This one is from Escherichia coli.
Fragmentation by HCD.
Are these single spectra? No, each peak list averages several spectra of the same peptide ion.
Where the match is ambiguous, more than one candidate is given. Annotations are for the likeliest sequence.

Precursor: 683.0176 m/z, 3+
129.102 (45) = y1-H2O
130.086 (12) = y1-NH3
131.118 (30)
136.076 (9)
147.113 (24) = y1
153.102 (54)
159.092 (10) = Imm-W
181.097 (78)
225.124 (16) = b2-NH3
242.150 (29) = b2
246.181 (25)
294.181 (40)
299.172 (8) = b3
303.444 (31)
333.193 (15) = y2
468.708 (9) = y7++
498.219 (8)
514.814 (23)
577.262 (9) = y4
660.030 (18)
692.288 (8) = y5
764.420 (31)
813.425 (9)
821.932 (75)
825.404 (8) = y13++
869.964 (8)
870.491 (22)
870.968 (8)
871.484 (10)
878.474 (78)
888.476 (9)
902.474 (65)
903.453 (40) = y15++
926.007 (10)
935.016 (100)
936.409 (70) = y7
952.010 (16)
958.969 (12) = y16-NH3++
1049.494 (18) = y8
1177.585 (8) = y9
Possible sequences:
1. IQGVETELKIPFN(deam)DEWK [0.99]
Modified residues: deamidation on N13; Molecular formula: C94H143N21O30; Order not shown by the fragments: I1-Q2, E5-L8, P11-F12, D14-E15